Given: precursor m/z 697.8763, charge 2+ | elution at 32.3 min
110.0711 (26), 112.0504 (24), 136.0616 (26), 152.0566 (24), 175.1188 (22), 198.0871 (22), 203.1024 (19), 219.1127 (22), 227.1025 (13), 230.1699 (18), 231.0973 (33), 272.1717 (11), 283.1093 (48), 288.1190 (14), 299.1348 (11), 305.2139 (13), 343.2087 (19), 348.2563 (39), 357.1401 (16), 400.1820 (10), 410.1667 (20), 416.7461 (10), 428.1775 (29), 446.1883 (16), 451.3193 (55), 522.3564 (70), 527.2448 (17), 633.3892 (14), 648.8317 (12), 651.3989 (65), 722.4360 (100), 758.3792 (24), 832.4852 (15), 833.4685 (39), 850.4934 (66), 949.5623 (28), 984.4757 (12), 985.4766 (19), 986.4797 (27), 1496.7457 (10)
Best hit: TEGSAVQAEAK(+304.21)
Confidence in the match: secure
Modifications: a TMTpro tag on K11
Formula: C52[13C]7H100N14[15N]2O22
Bond coverage: 8 of 10
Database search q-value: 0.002
Protein: Arf-GAP with GTPase, ANK repeat and PH domain-containing protein 2 (Agap2, Q8CGU4)
Position in protein: 838-848
Organism: Rattus norvegicus
Measured neutral mass: 1393.738 Da
Assignments: {"y1": 451.3193, "y2": 522.3564, "y3": 651.3989, "y4": 722.4360, "y5": 850.4934, "y6": 949.5623, "b2": 231.0973, "b3": 288.1190, "b5": 446.1883, "y3-H2O": 633.3892, "y5-H2O": 832.4852, "y5-NH3": 833.4685, "y5-H2O++": 416.7461, "b4-H2O": 357.1401, "b5-H2O": 428.1775, "b6-H2O": 527.2448, "a2": 203.1024, "internal QAEA": 400.1820, "cleaved tag": 305.2139}

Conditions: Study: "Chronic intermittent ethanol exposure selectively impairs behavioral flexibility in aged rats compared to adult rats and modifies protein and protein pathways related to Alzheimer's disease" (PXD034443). Sample species: Rattus norvegicus. Sample details: material: hippocampus; time: aged (70 weeks old at start); extract: phosphopeptide enrichment; tmt mix: ethanol gavage and water gavage rats; fraction: 11. Protease used: trypsin. Note that the instrument was Q Exactive HF.